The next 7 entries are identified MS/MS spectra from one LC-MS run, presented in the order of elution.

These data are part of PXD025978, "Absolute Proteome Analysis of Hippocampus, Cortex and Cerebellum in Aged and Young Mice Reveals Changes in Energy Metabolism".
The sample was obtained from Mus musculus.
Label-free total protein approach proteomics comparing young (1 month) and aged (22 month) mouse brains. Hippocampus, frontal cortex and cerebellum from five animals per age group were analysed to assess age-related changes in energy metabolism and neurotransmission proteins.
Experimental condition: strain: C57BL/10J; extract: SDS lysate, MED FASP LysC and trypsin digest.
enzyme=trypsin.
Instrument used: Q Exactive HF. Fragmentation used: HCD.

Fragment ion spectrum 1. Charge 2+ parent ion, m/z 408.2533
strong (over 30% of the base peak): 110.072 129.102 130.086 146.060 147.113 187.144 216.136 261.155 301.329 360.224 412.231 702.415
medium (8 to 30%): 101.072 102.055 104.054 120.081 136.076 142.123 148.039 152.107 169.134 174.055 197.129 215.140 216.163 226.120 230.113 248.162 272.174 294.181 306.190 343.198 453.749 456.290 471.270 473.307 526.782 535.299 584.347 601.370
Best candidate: LTQLVNK
Confidence: 99%
Share of listed intensity explained: 44%
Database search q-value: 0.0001
From protein: Metaxin (Mtx3, D3YTP3)
Protein positions: 263-269
Protein's organism: Mus musculus
Matched peaks: {"y1": 147.113, "y2": 261.155, "y3": 360.224, "y4": 473.307, "y5": 601.370, "y6": 702.415, "b2": 215.140, "b3": 343.198, "b4": 456.290, "y1-H2O": 129.102, "y1-NH3": 130.086, "y5-NH3": 584.347, "b2-H2O": 197.129, "a2": 187.144, "imm(Q)": 101.072}

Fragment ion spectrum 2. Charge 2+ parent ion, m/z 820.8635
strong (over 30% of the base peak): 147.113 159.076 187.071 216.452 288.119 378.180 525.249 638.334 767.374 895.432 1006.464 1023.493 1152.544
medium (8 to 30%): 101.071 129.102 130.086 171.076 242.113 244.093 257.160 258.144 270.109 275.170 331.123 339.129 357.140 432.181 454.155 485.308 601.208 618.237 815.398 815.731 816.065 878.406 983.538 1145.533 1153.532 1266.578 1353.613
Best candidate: DATSNEQQELFCQK
Confidence: 99%
Share of listed intensity explained: 78%
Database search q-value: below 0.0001
From protein: Serine/threonine-protein phosphatase 2A 56 kDa regulatory subunit alpha isoform (Ppp2r5a, Q6PD03)
Protein positions: 61-74
Protein's organism: Mus musculus
Matched peaks: {"y1": 147.113, "y2": 275.170, "y3": 378.180, "y4": 525.249, "y5": 638.334, "y6": 767.374, "y7": 895.432, "y8": 1023.493, "y9": 1152.544, "y10": 1266.578, "y11": 1353.613, "b2": 187.071, "b3": 288.119, "b6": 618.237, "y1-H2O": 129.102, "y1-NH3": 130.086, "y2-H2O": 257.160, "y2-NH3": 258.144, "y7-NH3": 878.406, "y8-NH3": 1006.464, "b3-H2O": 270.109, "b4-H2O": 357.140, "b6-NH3": 601.208, "a2": 159.076, "internal-NE": 244.093, "internal-SNE": 331.123, "imm(Q)": 101.071}

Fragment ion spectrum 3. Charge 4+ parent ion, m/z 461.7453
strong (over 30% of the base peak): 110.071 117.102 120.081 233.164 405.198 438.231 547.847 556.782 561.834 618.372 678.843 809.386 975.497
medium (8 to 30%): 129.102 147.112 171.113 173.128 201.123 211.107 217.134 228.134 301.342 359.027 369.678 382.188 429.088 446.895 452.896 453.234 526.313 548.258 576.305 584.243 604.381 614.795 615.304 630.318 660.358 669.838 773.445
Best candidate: VQFIPFHSDLGYRHK
Confidence: 99%
Share of listed intensity explained: 48%
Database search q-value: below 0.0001
From protein: Lysophosphatidylserine lipase ABHD12 (Abhd12, Q99LR1)
Protein positions: 359-373
Protein's organism: Mus musculus
Matched peaks: {"y1": 147.112, "y5": 660.358, "y6": 773.445, "y8": 975.497, "y9 2+": 556.782, "y10 2+": 630.318, "y11 2+": 678.843, "y11 3+": 452.896, "b2": 228.134, "y1-H2O": 129.102, "y11-H2O 2+": 669.838, "b2-NH3": 211.107, "internal-LG": 171.113, "internal-PFH": 382.188, "internal-PFHSD": 584.243, "imm(H)": 110.071, "imm(F)": 120.081, "y11 3+ 13C": 453.234}

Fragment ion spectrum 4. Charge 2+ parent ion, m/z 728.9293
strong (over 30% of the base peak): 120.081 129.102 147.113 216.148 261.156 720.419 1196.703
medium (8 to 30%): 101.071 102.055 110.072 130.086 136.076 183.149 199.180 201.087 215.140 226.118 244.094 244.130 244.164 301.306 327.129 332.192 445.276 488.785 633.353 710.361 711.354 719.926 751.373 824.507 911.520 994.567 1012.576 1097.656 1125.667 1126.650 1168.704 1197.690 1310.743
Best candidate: EALQRIISTLANK
Confidence: 99%
Share of listed intensity explained: 59%
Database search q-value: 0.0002
From protein: FSD1-like protein (Fsd1l, Q8BYN5)
Protein positions: 6-18
Protein's organism: Mus musculus
Matched peaks: {"y1": 147.113, "y2": 261.156, "y3": 332.192, "y4": 445.276, "y6": 633.353, "b2": 201.087, "b7": 824.507, "b8": 911.520, "b9": 1012.576, "b10": 1125.667, "b11": 1196.703, "b12": 1310.743, "y1-H2O": 129.102, "y1-NH3": 130.086, "y2-NH3": 244.130, "y10-NH3": 1126.650, "b9-H2O": 994.567, "a1": 102.055, "a11": 1168.704, "precursor-H2O 2+": 719.926, "precursor-NH3 2+": 720.419, "internal-TL": 215.140, "imm(Q)": 101.071}

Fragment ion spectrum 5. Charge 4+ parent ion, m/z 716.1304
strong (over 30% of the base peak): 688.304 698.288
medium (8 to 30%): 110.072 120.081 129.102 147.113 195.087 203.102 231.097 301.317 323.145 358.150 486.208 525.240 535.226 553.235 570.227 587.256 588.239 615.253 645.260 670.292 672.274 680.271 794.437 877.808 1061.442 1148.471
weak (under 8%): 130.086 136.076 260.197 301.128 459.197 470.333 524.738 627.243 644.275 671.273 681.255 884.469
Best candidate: TELEDHSVHLLFSANRWEQVPLIK
Confidence: 90%
Share of listed intensity explained: 21%
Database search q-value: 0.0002
From protein: Thymidylate kinase (Dtymk, P97930)
Protein positions: 61-84
Protein's organism: Mus musculus
Matched peaks: {"y1": 147.113, "y2": 260.197, "y4": 470.333, "y13 2+": 794.437, "y22 3+": 877.808, "b2": 231.097, "b9 2+": 524.738, "y1-H2O": 129.102, "y1-NH3": 130.086, "a2": 203.102, "imm(H)": 110.072, "imm(F)": 120.081}

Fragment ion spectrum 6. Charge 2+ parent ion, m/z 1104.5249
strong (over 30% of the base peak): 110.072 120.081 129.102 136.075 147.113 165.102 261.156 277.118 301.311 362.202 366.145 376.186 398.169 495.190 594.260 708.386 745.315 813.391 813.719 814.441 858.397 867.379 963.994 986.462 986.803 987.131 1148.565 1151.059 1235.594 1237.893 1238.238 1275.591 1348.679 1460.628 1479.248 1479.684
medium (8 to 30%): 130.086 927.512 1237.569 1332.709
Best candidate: FEVFCYALSPDDGTNFRVK
Confidence: 90%
Share of listed intensity explained: 26%
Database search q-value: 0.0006
From protein: UDP-N-acetylglucosamine--peptide N-acetylglucosaminyltransferase 110 kDa subunit (Ogt, Q8CGY8)
Protein positions: 586-604
Protein's organism: Mus musculus
Matched peaks: {"y1": 147.113, "y10": 1148.565, "y11": 1235.594, "y12": 1348.679, "b2": 277.118, "b3": 376.186, "y1-H2O": 129.102, "y1-NH3": 130.086, "imm(F)": 120.081, "imm(Y)": 136.075}

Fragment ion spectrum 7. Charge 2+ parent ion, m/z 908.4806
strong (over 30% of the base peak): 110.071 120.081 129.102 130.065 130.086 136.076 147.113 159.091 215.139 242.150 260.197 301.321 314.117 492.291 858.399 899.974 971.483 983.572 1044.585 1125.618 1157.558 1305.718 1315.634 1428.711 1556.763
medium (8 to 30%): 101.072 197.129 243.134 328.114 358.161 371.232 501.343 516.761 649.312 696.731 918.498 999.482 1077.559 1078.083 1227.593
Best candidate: SGDREALELWSALQLK
Confidence: 90%
Share of listed intensity explained: 45%
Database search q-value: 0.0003
From protein: Ketosamine-3-kinase (Fn3krp, Q8K274)
Protein positions: 184-199
Protein's organism: Mus musculus
Matched peaks: {"y1": 147.113, "y2": 260.197, "y4": 501.343, "b8": 858.399, "b9": 971.483, "b10": 1157.558, "b12": 1315.634, "b13": 1428.711, "b14": 1556.763, "y1-H2O": 129.102, "y1-NH3": 130.086, "y3-NH3": 371.232, "b12-H2O 2+": 649.312, "precursor-NH3 2+": 899.974, "imm(Q)": 101.072, "imm(W)": 159.091}